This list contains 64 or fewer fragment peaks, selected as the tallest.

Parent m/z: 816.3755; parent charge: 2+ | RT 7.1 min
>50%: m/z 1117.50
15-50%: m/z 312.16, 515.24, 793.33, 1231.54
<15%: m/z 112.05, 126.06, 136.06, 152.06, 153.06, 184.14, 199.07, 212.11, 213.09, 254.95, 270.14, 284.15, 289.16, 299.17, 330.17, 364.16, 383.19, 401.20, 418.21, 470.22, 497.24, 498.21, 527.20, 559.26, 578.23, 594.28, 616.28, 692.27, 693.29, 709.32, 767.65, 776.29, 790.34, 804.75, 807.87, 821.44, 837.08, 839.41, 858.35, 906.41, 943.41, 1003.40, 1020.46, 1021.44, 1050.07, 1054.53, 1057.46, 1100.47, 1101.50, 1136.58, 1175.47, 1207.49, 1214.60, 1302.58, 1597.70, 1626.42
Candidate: DTIANPNLTNC[+57.0215]ENR - 99%
Bonds covered: 10 of 13
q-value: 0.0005
Peptide ends: one end was not made by the enzyme
Stretches of unproven order: D1-I3, N13-R14
Peak annotations: 1117.50 y9, 1231.54 y10, 312.16 b3-H2O, 515.24 b5, 793.33 y6, 559.26 y9^2+, 1302.58 y11, 330.17 b3, 807.87 parent-NH3^2+, 1020.46 y8, 401.20 b4, 906.41 y7, 692.27 y5, 839.41 b8, 1100.47 y9-NH3, 289.16 y2, 616.28 y10^2+, 299.17 IAN internal, 497.24 b5-H2O, 383.19 b4-H2O, 578.23 y4, 1054.53 b10, 418.21 y3, 594.28 b6-H2O, 709.32 b7-NH3, 776.29 y6-NH3, 199.07 b2-H2O

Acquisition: The sample analysed here came from Arabidopsis thaliana. Peptides were produced with trypsin as the protease. The experiment used TripleTOF 5600 as its mass spectrometer.